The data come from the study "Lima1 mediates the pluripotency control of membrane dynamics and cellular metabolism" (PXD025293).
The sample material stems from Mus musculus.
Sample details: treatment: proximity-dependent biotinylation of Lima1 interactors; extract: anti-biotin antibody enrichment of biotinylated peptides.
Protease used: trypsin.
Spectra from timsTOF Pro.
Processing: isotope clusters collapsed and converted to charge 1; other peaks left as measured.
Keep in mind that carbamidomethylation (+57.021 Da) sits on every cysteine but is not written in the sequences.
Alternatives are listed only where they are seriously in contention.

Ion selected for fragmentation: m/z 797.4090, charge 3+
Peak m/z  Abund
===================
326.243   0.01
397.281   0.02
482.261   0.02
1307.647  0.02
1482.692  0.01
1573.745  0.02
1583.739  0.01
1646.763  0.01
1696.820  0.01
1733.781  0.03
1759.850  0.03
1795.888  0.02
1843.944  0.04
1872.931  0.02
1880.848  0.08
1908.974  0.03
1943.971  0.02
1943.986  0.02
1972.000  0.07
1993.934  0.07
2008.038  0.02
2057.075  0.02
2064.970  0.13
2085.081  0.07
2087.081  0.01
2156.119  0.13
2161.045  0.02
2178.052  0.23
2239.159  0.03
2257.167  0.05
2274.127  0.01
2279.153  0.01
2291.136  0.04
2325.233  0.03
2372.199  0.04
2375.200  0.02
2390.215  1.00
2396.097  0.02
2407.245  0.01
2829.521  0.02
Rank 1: VLLALFCHEPCRPLHQLATD
Est. probability: 99%
Also possible: none
PTMs: only the fixed ones | Matched intensity: 83% | Taxon: Mus musculus | Precursor neutral mass: 2389.205 Da | Stretches of unproven order: H8-E9, P10-H15
Ion assignments:
ion	m/z
prec	2390.215
y18	2178.052
y17	2064.970
b18	2156.119
y15	1880.848
b17	2085.081
y16	1993.934
b16	1972.000
b19	2257.167
y19	2291.136
b15	1843.944
b19-H2O	2239.159
y14	1733.781
y13	1573.745
a17	2057.075
b4	397.281
y11	1307.647
b3	326.243
y19-NH3	2274.127